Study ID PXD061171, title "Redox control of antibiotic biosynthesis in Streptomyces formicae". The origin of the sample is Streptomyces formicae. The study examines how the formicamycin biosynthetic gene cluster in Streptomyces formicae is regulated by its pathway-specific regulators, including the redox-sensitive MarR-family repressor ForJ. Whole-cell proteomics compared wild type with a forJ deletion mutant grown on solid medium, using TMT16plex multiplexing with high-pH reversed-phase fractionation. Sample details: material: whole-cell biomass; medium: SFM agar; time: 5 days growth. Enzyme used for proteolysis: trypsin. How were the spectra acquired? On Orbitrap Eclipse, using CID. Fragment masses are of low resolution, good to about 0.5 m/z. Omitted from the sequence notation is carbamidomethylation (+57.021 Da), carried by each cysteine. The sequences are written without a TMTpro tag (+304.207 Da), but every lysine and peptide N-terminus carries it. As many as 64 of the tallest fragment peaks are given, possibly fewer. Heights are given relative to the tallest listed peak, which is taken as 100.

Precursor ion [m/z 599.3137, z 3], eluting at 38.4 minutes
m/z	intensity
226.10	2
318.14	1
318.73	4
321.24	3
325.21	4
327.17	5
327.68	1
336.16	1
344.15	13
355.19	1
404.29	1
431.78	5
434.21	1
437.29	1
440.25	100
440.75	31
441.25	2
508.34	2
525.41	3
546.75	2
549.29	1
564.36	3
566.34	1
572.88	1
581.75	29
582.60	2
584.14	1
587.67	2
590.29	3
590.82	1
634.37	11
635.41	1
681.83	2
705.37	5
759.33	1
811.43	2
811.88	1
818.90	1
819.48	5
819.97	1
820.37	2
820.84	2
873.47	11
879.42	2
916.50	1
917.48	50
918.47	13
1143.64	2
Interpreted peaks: y4 525.41 | y5^2 +Q 327.17 | y7^2 +PE 440.25 | y10^2 +APD 581.75 | b3 +EAE 634.37 | b4 +A 705.37 | b6 +PD 917.48 | b12^2 811.43 | b6+i 918.47
Leading candidate: EAEAPDPEQPPRR
Reliability: 0.99
PTMs: only the fixed ones
Formula: C70[13C]7H123N21[15N]2O26
Cleavages seen: 6 of 12
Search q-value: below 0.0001
Protein: Inosine-5'-monophosphate dehydrogenase (KY5_7545, A0A291QM70)
Protein's organism: Streptomyces formicae